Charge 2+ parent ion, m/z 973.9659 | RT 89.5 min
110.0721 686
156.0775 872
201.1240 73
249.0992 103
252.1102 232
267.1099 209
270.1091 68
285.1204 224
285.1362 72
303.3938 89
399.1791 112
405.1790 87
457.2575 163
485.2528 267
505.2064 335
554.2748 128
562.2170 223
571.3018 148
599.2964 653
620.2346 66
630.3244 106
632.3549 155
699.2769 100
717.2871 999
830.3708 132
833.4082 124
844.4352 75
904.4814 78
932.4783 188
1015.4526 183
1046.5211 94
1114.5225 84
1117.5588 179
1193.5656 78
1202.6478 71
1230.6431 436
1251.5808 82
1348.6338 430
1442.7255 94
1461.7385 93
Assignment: SLFHNPHVNALPDGYEH (0.99)
PTMs: none | Molecular formula: C88H123N25O26 | Monoisotopic mass: 1945.9071 Da | Error: +5.2 ppm | Explained intensity: 91% | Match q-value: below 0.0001 | Stretches of unproven order: S1-L2, F3-H4, G14-Y15
Explained peaks: 156.0775 [y1], 285.1204 [y2], 505.2064 [y4], 620.2346 [y5], 717.2871 [y6], 830.3708 [y7], 1015.4526 [y9], 1114.5225 [y10], 1251.5808 [y11], 1348.6338 [y12], 201.1240 [b2], 485.2528 [b4], 599.2964 [b5], 833.4082 [b7], 932.4783 [b8], 1046.5211 [b9], 1117.5588 [b10], 1230.6431 [b11], 1442.7255 [b13], 267.1099 [y2-H2O], 699.2769 [y6-H2O], 457.2575 [a4], 571.3018 [a5], 904.4814 [a8], 1202.6478 [a11], 252.1102 [int HN], 270.1091 [int PDG], 285.1362 [int FH], 399.1791 [int FHN], 562.2170 [int PDGYE], 632.3549 [int PHVNAL], 110.0721 [imm H]

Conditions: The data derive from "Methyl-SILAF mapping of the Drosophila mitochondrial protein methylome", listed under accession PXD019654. The sample analysed here came from Drosophila melanogaster. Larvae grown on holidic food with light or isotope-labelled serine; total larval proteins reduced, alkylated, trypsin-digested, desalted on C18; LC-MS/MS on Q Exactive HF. Peptides were generated by digestion with trypsin. Peptide fragmentation: HCD.